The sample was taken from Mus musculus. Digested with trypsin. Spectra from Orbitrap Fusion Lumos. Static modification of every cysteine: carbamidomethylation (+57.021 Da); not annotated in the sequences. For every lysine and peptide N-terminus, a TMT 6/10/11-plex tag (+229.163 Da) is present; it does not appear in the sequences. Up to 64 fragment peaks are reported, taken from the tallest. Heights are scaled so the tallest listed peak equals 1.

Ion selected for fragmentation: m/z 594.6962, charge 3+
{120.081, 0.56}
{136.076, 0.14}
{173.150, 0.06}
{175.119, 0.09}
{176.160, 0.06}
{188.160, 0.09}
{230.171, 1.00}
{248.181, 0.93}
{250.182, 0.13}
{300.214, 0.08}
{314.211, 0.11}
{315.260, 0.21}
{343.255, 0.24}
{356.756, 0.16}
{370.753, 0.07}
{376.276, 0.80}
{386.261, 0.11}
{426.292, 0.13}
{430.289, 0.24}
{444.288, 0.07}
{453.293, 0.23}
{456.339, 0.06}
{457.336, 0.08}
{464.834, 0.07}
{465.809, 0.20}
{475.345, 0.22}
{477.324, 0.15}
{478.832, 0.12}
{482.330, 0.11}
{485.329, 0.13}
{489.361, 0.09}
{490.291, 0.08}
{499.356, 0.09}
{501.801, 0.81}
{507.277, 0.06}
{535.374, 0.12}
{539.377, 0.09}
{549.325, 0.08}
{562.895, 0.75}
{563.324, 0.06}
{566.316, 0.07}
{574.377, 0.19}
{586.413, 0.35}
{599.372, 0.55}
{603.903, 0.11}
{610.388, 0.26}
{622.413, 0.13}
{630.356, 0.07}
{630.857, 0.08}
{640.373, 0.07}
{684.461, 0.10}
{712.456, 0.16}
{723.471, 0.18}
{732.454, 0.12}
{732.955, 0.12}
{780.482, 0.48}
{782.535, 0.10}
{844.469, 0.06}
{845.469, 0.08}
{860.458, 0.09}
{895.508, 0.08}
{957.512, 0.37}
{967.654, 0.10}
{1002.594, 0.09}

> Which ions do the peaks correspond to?
376.28 y1, 475.35 y2, 622.41 y3, 780.48 y5, 895.51 y6, 343.26 b1, 499.36 b2, 250.18 b2(2+), 314.21 b3(2+), 370.75 b4(2+), 444.29 b5(2+), 1002.59 b6, 501.80 b6(2+), 457.34 y2-H2O, 482.33 b2-NH3, 610.39 b3-NH3, 315.26 a1, 120.08 immonium F, 230.17 whole tag

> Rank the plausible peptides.
LRQIFN[Deamidated]GTFVK
P(correct): 0.99

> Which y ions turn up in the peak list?
y1, y2, y3, y5 and y6.

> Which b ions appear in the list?
b1, b2, b3, b4, b5 and b6.

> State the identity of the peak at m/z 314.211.
m/z 314.211 represents b3(2+), namely the first 3 residues (LRQ), charge 2+.

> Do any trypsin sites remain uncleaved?
After R2; 1 in total.